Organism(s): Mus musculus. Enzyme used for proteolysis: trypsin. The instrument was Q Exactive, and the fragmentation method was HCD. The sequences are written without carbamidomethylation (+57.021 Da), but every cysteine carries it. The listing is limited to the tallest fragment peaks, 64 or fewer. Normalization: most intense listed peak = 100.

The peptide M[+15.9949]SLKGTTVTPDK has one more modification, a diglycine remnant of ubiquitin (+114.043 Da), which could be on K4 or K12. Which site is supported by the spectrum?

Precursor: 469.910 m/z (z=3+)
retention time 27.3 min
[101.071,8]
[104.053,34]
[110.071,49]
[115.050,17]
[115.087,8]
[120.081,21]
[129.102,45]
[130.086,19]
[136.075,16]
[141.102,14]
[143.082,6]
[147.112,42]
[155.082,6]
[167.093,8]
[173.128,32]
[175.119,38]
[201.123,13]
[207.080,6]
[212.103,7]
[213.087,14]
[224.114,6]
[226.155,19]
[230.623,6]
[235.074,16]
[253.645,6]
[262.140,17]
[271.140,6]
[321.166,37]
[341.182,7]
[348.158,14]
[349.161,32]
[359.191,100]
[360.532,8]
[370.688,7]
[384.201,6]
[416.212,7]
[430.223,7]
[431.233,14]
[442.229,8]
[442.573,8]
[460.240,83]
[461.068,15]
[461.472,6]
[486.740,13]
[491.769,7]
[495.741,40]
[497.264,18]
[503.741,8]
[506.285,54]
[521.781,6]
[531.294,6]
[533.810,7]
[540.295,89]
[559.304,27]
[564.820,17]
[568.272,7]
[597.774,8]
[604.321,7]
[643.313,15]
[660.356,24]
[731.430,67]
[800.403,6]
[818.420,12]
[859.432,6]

M[+15.9949]SLK[+114.0429]GTTVTPDK, modified at K4. What is seen for y1 at 147.112, y3 at 359.191 and y4 at 460.240 fits K4 and does not fit K12.

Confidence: very high
Ion assignments: 104.05 (imm M), 129.10 (y1-H2O), 130.09 (y1-NH3), 147.11 (y1), 207.08 (a2), 230.62 (y4 2+), 235.07 (b2), 262.14 (y2), 341.18 (y3-H2O), 348.16 (b3), 359.19 (y3), 442.23 (y4-H2O), 460.24 (y4), 521.78 (y9-H2O 2+), 559.30 (y5), 660.36 (y6), 800.40 (y8-H2O), 818.42 (y8)